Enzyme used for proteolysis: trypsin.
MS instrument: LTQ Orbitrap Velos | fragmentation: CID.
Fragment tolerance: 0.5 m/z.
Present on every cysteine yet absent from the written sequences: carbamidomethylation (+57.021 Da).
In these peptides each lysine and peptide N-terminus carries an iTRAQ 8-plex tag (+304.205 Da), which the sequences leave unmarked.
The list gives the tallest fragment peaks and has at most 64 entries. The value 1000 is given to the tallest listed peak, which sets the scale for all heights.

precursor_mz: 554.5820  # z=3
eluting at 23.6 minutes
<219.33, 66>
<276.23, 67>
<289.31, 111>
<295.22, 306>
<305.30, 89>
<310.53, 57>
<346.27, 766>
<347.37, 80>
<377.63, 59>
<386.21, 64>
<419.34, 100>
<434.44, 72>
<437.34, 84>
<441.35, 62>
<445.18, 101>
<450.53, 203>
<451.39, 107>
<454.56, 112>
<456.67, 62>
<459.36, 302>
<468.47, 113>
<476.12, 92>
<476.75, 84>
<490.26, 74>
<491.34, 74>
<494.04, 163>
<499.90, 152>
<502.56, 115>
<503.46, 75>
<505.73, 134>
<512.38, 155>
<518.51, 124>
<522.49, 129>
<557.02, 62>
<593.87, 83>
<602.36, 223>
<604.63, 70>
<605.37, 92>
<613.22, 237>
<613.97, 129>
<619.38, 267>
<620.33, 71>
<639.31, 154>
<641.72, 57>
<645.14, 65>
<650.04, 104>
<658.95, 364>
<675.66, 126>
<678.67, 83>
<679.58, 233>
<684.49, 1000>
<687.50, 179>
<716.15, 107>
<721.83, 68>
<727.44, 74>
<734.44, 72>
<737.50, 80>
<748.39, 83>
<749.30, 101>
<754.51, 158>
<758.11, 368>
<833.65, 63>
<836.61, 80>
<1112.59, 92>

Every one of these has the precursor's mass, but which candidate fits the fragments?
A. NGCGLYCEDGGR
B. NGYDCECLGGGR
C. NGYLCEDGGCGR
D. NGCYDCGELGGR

The answer is B, NGYDCECLGGGR. b and y ions matched to peaks: 5 for A, 13 for B, 6 for C and 5 for D.

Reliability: almost certain, 99%
Identified fragments: 346.27: y(4), 658.95: b(8) 2+, 459.36: y(5), 619.38: y(6), 602.36: b(7) 2+ or y(6)-NH3, 687.50: b(9) 2+, 754.51: b(4), 512.38: y(9) 2+, 639.31: b(3), 522.49: b(6) 2+, 289.31: y(3), 716.15: b(10) 2+, 650.04: b(8)-H2O 2+, 419.34: b(1), 593.87: y(10) 2+, 748.39: y(7), 737.50: b(4)-NH3, 620.33: y(6) M+1, 441.35: y(5)-H2O